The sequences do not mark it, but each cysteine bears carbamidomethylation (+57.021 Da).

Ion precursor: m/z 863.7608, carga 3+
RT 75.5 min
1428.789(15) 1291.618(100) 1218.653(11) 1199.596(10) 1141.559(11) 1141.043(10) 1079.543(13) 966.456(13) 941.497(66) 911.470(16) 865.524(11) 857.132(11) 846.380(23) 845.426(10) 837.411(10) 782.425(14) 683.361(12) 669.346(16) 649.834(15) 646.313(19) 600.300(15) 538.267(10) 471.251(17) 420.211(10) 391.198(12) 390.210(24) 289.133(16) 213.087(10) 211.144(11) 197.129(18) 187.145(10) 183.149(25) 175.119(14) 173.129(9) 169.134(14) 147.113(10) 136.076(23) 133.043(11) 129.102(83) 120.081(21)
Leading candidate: VPICQAIECKVPDIENGFVTGDK
How sure: very strong, 98%
Error: -0.3 ppm
Backbone bonds with an ion: 11 of 22
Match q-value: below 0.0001
Source protein: Sushi domain-containing protein (A0A8C4NNZ1)
Location: 202-224
Fragment assignments:
F immonium: 120.081
y1-H2O: 129.102
C(cam) immonium: 133.043
y1: 147.113
a2: 169.134
internal PI-CO: 183.149
b2: 197.129
internal PI: 211.144
internal PD: 213.087
internal CK: 289.133
y4: 420.211
b10 2+: 600.300
y12 2+: 646.313
b11 2+: 649.834
b6: 669.346
internal PICQAI: 683.361
b7: 782.425
y8: 837.411
b8: 911.470
y9: 966.456
y10: 1079.543
b10: 1199.596
y12: 1291.618

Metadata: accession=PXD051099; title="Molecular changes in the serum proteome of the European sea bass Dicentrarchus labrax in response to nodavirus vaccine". In terms of species, the sample is from Dicentrarchus labrax. The sample: material: blood serum. The peptides come from proteins digested with trypsin. Analysis was carried out on Orbitrap Exploris 480.